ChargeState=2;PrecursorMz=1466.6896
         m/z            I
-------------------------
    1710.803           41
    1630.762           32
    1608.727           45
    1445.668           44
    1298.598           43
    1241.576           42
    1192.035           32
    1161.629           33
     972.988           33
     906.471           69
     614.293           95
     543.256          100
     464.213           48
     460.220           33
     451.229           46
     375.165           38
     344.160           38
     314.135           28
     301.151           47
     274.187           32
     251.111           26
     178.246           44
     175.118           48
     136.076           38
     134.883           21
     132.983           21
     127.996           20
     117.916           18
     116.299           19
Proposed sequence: YGATAISVPTDFTYFGGYDEFVQEVR
Estimated probability: 90%
Molecular formula: C136H190N30O43 | Calculated mass: 2931.3603 Da | Mass error: +1.5 ppm | Explained intensity: 45% | Bond coverage: 8 of 25
Peak identities: 175.118 -> y1 | 274.187 -> y2 | 906.471 -> y7 | 1241.576 -> y10 | 1298.598 -> y11 | 1445.668 -> y12 | 1608.727 -> y13 | 464.213 -> b5 | 375.165 -> b4-H2O | 301.151 -> internal GATA | 314.135 -> internal PTD | 136.076 -> immonium Y

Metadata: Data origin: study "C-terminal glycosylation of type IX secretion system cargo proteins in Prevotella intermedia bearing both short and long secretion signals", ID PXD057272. The material is from Prevotella intermedia ATCC 25611 = DSM 20706. Experimental condition: strain: ATCC 25611; medium: brain-heart infusion and tryptic soy broth with hemin, vitamin K and cysteine; time: 24 h growth. Enzymatic digestion was performed using trypsin. The measurements were made on Orbitrap Fusion Lumos.